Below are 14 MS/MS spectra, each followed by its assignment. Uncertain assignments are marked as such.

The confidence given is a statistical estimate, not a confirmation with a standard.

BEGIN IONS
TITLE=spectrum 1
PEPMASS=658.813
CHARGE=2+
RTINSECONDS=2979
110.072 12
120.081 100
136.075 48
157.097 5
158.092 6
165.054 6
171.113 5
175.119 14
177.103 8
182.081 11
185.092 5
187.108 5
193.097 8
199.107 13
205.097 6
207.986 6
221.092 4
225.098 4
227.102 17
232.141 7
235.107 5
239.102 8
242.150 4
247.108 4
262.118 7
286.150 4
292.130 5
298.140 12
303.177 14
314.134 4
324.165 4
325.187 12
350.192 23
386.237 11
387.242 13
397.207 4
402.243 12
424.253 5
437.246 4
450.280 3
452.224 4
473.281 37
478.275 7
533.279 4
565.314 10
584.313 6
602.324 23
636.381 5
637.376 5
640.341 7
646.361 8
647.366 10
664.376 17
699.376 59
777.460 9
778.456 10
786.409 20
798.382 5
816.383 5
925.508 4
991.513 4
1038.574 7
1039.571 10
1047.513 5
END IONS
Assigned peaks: 136.075 [immonium Y]; 182.081 [y1]; 221.092 [y2-18]; 239.102 [y2]; 292.130 [b2]; 798.382 [b7-18]; 816.383 [b7]
Best candidate: QYEAPLNVYGY
Estimated confidence: 40%

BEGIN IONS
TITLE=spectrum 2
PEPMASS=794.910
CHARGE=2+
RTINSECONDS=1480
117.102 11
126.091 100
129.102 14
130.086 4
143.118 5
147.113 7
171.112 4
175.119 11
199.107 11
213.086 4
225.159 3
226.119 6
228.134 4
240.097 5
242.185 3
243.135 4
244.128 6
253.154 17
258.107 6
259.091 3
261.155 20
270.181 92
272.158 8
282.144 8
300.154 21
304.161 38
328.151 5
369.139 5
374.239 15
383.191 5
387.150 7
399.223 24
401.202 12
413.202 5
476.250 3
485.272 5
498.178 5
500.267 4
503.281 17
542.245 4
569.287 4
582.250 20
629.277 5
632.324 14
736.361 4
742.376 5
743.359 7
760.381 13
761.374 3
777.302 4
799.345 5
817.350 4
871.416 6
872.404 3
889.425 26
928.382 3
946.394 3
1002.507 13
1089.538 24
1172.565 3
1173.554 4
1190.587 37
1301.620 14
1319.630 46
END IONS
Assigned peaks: 126.091 [immonium K(ac)-17]; 129.102 [y1-18]; 130.086 [y1-17]; 143.118 [immonium K(ac)]; 147.113 [y1]; 228.134 [LN internal]; 240.097 [EQ-18 internal]; 242.185 [a2]; 243.135 [IE internal]; 244.128 [y2-17]; 253.154 [b2-17]; 258.107 [EQ internal]; 259.091 [EE internal]; 261.155 [y2]; 270.181 [b2]; 272.158 [K(+42.01)E-28 internal]; 282.144 [K(+42.01)E-18 internal]; 300.154 [K(+42.01)E internal]; 369.139 [EQE-18 internal]; 374.239 [y3]; 383.191 [K(+42.01)ET-18 internal]; 387.150 [EQE internal]; 399.223 [b3]; 401.202 [K(+42.01)ET internal]; 485.272 [y4-18]; 500.267 [b4]; 503.281 [y4]; 569.287 [b5-18]; 632.324 [y5]; 736.361 [y12-18^2]; 742.376 [y6-18]; 743.359 [y6-17]; 760.381 [y6]; 871.416 [y7-18]; 872.404 [y7-17]; 889.425 [y7]; 1002.507 [y8]; 1089.538 [y9]; 1173.554 [y10-17]; 1190.587 [y10]; 1301.620 [y11-18]; 1319.630 [y11]
Best candidate: VK(+42.01)ETSIEQEELNK
Estimated confidence: 90%

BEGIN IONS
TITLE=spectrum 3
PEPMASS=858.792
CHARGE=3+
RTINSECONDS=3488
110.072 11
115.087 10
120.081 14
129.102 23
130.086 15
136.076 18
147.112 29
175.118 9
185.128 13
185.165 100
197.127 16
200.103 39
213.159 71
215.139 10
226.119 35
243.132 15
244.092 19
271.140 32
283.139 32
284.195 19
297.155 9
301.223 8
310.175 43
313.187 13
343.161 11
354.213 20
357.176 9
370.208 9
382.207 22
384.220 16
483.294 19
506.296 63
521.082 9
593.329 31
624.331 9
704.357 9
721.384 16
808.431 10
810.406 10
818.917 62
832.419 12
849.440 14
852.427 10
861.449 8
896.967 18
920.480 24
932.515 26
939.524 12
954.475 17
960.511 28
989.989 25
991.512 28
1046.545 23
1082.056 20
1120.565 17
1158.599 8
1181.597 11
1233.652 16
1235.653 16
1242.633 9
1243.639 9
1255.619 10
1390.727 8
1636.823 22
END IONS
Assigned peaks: 129.102 [y1-18]; 130.086 [y1-17]; 136.076 [immonium Y]; 147.112 [y1]; 185.128 [IA internal]; 185.165 [a2]; 197.127 [VP internal]; 200.103 [AQ internal]; 213.159 [b2]; 215.139 [IE-28 internal]; 226.119 [PQ internal]; 243.132 [IE internal]; 271.140 [AQA internal]; 283.139 [PQG internal]; 284.195 [b3]; 310.175 [y2]; 313.187 [IAQ internal]; 382.207 [GVPQ internal]; 384.220 [IAQA internal]; 483.294 [b5]; 506.296 [y4]; 593.329 [y5]; 624.331 [PQGVIE internal]; 704.357 [y6-17]; 721.384 [y6]; 832.419 [y7-17]; 849.440 [y7]; 861.449 [b9]; 920.480 [y8]; 932.515 [a10]; 954.475 [y18^2]; 960.511 [b10]; 989.989 [y19^2]; 991.512 [y9]; 1046.545 [y20^2]; 1082.056 [y21^2]; 1120.565 [y10]; 1181.597 [y23^2]; 1233.652 [y11]; 1242.633 [b13]; 1243.639 [b13 13C]
Best candidate: VIAQALADGVPQGVIEAAQQSPVYK with a sodium ion in place of a proton (+21.982 Da); the site is not settled
Estimated confidence: 90%

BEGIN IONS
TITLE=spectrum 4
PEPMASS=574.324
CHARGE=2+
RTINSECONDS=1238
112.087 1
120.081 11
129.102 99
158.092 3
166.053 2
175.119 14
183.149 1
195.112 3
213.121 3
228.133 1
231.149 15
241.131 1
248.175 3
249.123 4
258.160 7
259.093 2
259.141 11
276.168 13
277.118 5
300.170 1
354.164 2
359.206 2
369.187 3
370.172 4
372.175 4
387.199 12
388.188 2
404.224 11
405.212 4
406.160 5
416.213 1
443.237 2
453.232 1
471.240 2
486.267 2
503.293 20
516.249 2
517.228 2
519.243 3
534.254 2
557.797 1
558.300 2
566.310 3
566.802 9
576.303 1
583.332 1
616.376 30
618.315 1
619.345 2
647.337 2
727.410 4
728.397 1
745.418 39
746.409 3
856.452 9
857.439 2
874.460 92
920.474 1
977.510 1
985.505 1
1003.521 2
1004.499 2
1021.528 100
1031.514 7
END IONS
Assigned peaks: 166.053 [y1]; 558.300 [y5-18]; 576.303 [y5]; 920.474 [y8]
Best candidate: KVTDKPSLLM(+15.99)
Estimated confidence: 35%
Lower-ranked matches: VKVMRFPDR 10%

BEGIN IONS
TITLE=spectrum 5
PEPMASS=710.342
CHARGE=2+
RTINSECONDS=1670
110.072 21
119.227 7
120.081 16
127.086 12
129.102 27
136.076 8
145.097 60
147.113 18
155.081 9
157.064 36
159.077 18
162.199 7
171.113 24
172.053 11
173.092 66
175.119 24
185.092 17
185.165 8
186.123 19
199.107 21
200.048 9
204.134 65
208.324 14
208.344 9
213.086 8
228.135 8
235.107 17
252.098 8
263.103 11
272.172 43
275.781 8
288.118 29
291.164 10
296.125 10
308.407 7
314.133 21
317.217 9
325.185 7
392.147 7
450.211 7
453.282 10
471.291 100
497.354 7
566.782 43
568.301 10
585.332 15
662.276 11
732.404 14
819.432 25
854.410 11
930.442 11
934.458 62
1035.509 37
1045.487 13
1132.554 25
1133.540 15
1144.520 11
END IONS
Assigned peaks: 120.081 [immonium F]; 129.102 [y1-18]; 145.097 [a2]; 147.113 [y1]; 155.081 [b2-18]; 171.113 [GI internal]; 173.092 [b2]; 185.092 [DP-28 internal]; 186.123 [y2-18]; 199.107 [PT internal]; 204.134 [y2]; 213.086 [DP internal]; 228.135 [GIG internal]; 235.107 [SF internal]; 288.118 [b3]; 296.125 [DPT-18 internal]; 314.133 [DPT internal]; 317.217 [y3]; 325.185 [PGIG internal]; 471.291 [y5]; 566.782 [y11^2]; 568.301 [y6-17]; 585.332 [y6]; 662.276 [PTN(+0.98)SFN internal]; 732.404 [y7]; 819.432 [y8]; 934.458 [y9]; 1035.509 [y10]; 1132.554 [y11]
Best candidate: TADPTN(+0.98)SFNPGIGK
Estimated confidence: 99%

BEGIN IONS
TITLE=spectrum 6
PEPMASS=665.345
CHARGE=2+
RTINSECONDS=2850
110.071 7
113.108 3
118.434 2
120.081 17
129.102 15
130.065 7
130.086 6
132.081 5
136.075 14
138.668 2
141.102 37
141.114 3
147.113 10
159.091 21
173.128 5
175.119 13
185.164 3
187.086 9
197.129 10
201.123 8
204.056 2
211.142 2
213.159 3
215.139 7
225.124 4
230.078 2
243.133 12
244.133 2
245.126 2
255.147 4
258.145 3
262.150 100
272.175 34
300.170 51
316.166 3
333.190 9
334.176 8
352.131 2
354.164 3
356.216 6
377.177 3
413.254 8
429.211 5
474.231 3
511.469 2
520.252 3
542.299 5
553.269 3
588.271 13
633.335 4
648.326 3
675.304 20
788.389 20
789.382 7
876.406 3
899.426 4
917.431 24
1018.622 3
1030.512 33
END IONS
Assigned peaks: 159.091 [immonium W]; 173.128 [LS-28 internal]; 175.119 [y1]; 201.123 [LS internal]; 215.139 [LE-28 internal]; 225.124 [LE-18 internal]; 243.133 [LE internal]; 245.126 [y2-17]; 258.145 [LSG internal]; 262.150 [y2]; 272.175 [a2]; 300.170 [b2]; 356.216 [LEL internal]; 377.177 [y3]; 413.254 [b3]; 429.211 [WLE internal]; 474.231 [y4]; 542.299 [b4]; 588.271 [y6]; 675.304 [y7]; 788.389 [y8]; 899.426 [y9-18]; 917.431 [y9]; 1030.512 [y10]
Best candidate: IWLELSGGPN(+0.98)SR
Estimated confidence: 99%

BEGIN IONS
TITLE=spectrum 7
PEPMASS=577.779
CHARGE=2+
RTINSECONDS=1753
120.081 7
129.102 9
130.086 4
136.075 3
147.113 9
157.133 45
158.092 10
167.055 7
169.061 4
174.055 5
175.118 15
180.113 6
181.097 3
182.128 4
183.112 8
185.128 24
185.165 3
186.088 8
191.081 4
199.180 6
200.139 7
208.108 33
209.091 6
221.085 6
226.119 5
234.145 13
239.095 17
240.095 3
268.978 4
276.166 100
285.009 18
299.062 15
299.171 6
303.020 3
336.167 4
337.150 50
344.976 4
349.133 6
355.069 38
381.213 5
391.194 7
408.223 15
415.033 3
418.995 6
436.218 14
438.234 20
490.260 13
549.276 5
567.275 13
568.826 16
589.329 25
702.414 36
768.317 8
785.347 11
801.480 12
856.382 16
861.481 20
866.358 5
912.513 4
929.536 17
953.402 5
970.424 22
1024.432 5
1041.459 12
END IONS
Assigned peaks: 120.081 [immonium F]; 129.102 [y1-18]; 130.086 [y1-17]; 147.113 [y1]; 157.133 [a2]; 185.128 [b2]; 234.145 [y2]; 299.171 [b3]; 381.213 [y3]; 438.234 [y4]; 567.275 [y5]; 768.317 [y6-17]; 785.347 [y6]; 856.382 [y7]; 953.402 [y8-17]; 970.424 [y8]; 1024.432 [y9-17]; 1041.459 [y9]
Best candidate: LANAW(+31.99)EGFSK
Estimated confidence: 90%

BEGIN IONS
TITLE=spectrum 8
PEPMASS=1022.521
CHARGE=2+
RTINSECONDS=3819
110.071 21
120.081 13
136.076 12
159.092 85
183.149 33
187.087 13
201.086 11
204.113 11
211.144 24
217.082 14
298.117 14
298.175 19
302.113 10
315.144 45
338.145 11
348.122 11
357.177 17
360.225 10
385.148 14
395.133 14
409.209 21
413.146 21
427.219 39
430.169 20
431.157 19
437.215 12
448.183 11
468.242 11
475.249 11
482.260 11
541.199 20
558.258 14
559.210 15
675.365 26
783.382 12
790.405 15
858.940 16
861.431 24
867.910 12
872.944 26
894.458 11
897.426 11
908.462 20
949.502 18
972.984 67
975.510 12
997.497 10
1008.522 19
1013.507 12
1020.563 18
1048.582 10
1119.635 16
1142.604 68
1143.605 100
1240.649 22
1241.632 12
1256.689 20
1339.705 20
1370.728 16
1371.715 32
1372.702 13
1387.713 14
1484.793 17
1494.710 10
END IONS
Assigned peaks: 159.092 [immonium W]; 217.082 [a2]; 357.177 [QLD internal]; 360.225 [y3]; 413.146 [b3-18]; 430.169 [DWQ internal]; 431.157 [b3]; 468.242 [PAIAD internal]; 475.249 [y4]; 541.199 [b4-18]; 559.210 [b4]; 675.365 [y6]; 790.405 [y7]; 861.431 [y8]; 1142.604 [y11]; 1143.605 [y11 13C]; 1370.728 [y13]
Best candidate: Q(+0.98)DWQLDLPAIADSLDNVK as its M+2 isotope
Estimated confidence: 65%
Lower-ranked matches: QDWQLDLPAIADSLDNVK as its M+3 isotope 20%

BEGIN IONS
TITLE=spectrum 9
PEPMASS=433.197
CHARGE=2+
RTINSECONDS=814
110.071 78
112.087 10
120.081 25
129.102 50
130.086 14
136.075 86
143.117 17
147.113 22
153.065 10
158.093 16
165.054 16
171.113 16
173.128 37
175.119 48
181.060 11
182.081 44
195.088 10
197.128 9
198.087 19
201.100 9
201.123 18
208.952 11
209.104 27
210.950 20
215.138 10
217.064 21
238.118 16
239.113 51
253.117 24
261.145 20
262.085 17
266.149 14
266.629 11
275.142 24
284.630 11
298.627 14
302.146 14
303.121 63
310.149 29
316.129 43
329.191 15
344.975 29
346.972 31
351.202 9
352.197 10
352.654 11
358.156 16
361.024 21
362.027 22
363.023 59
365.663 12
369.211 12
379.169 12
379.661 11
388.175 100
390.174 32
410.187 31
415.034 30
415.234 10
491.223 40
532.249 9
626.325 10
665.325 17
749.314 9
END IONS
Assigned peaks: 110.071 [immonium H]; 136.075 [immonium Y]; 182.081 [y1]; 198.087 [b2-64]; 253.117 [y2]; 262.085 [b2]; 298.627 [b5-17^2]; 310.149 [THA internal]; 352.197 [ITH internal]; 390.174 [y3]; 491.223 [y4]
Best candidate: M(+15.99)NITHAY
Estimated confidence: 80%

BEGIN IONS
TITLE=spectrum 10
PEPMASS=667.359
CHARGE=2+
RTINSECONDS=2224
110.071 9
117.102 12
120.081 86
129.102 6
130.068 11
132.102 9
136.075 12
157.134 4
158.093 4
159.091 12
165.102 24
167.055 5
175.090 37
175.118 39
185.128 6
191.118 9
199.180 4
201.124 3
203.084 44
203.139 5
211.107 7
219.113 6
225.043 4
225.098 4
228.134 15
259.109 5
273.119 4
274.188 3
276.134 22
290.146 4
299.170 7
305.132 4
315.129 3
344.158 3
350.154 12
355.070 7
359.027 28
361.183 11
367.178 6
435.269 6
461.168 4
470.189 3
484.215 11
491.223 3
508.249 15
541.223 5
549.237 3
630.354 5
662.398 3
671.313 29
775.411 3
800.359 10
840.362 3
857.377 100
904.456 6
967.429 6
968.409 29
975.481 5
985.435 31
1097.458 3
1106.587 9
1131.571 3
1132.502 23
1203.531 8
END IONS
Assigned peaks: 110.071 [immonium H]; 132.102 [y1]; 185.128 [y2-18]; 203.139 [y2]; 211.107 [b2-17]; 228.134 [b2]; 299.170 [b3]; 662.398 [b6]; 904.456 [y8-18]; 1106.587 [y10]; 1131.571 [b10]
Best candidate: VQALLHPNEEAL
Estimated confidence: 60%

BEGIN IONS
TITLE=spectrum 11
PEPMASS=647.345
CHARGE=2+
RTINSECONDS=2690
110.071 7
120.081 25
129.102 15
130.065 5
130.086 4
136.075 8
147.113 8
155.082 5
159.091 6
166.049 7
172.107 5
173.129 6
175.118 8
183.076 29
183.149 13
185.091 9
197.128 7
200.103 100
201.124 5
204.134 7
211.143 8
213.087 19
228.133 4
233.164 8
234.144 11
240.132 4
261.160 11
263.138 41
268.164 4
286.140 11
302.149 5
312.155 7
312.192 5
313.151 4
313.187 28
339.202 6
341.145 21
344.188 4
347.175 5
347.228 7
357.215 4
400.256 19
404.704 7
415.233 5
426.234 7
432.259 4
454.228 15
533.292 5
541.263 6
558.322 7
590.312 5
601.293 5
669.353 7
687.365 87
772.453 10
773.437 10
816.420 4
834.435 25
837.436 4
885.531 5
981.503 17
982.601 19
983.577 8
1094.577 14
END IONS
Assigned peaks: 120.081 [immonium F]; 129.102 [y1-18]; 130.086 [y1-17]; 147.113 [y1]; 155.082 [PG internal]; 172.107 [a2]; 173.129 [IS-28 internal]; 183.076 [b2-17]; 200.103 [b2]; 201.124 [IS internal]; 233.164 [LF-28 internal]; 234.144 [y2]; 261.160 [LF internal]; 302.149 [FPG internal]; 313.187 [b3]; 341.145 [PGGE internal]; 344.188 [y7^2]; 347.228 [y3]; 454.228 [PGGEI internal]; 533.292 [y5]; 541.263 [PGGEIS internal]; 590.312 [y6]; 669.353 [y7-18]; 687.365 [y7]; 816.420 [y8-18]; 834.435 [y8]; 981.503 [y9]; 1094.577 [y10]
Best candidate: AQLFFPGGEISK
Estimated confidence: 99%

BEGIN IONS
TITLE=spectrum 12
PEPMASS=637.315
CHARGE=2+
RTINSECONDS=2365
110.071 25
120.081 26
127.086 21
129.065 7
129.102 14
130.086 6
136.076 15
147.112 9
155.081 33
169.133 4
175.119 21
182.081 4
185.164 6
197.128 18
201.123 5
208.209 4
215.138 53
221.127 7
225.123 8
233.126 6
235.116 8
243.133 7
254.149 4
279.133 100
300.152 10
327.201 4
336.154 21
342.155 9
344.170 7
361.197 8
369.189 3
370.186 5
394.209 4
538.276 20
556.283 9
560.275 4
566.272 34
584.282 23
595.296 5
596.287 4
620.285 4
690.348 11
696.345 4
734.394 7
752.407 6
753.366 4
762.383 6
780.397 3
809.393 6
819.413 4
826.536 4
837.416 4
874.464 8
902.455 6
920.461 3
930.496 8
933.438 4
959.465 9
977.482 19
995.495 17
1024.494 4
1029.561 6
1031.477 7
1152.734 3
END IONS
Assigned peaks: 110.071 [immonium H]; 120.081 [immonium F]; 127.086 [GP-28 internal]; 136.076 [immonium Y]; 155.081 [GP internal]; 169.133 [PV-28 internal]; 182.081 [y1]; 197.128 [PV internal]; 215.138 [a2]; 225.123 [b2-18]; 235.116 [HP internal]; 243.133 [b2]; 254.149 [PVG internal]; 279.133 [y2]; 300.152 [b3]; 336.154 [y3]; 342.155 [GFH internal]; 556.283 [a5]; 566.272 [b5-18]; 584.282 [b5]; 690.348 [y7]; 752.407 [a7]; 762.383 [b7-18]; 780.397 [b7]; 809.393 [y8-18]; 819.413 [b8-18]; 837.416 [b8]; 920.461 [b9-18]; 977.482 [b10-18]; 995.495 [b10]; 1031.477 [y10]
Best candidate: EIGFHPVGTGPY
Estimated confidence: 99%

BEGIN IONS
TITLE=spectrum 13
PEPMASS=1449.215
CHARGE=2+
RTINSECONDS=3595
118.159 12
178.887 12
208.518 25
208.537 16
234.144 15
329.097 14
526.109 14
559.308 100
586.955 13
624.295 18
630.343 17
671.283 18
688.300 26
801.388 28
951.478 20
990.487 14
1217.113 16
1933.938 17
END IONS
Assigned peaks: 234.144 [y2]; 559.308 [y5]; 630.343 [y6]; 671.283 [b8-17]; 688.300 [b8]; 801.388 [b9]; 951.478 [y9]
Best candidate: AAAM(+15.99)GGNVIYGANSPSQNLLSSFAPLDSK as its M+1 isotope
Estimated confidence: 40%
Lower-ranked matches: AAAM(+15.99)GGNVIYGAN(+0.98)SPSQNLLSSFAPLDSK 10%; AAAM(+15.99)GGNVIYGANSPSQN(+0.98)LLSSFAPLDSK 5%

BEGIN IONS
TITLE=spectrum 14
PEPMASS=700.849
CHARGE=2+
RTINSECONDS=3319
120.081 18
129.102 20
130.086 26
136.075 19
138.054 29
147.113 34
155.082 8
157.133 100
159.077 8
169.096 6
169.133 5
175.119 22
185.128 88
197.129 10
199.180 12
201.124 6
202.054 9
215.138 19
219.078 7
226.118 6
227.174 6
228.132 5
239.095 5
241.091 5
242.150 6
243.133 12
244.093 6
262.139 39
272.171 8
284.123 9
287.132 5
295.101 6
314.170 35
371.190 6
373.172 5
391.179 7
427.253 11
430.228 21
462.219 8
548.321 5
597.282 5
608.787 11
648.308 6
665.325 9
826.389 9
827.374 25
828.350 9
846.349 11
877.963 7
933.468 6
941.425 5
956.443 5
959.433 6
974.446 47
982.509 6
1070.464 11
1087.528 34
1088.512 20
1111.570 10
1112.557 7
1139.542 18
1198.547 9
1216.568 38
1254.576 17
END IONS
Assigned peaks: 120.081 [immonium F]; 129.102 [y1-18]; 130.086 [y1-17]; 147.113 [y1]; 157.133 [a2]; 185.128 [b2]; 215.138 [LE-28 internal]; 243.133 [LE internal]; 262.139 [y2]; 314.170 [b3]; 373.172 [y3-18]; 391.179 [y3]; 427.253 [b4]; 462.219 [y4]; 608.787 [y10^2]; 665.325 [y11^2]; 826.389 [b7]; 827.374 [y7]; 956.443 [y8-18]; 974.446 [y8]; 1087.528 [y9]; 1139.542 [b10]; 1198.547 [y10-18]; 1216.568 [y10]; 1254.576 [b11]
Best candidate: ALELFTEIAEDK, carrying a sodium ion in place of a proton (+21.982 Da) at an undetermined site
Estimated confidence: 90%

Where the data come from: Proteolysis: trypsin. Measured on Q Exactive (HCD).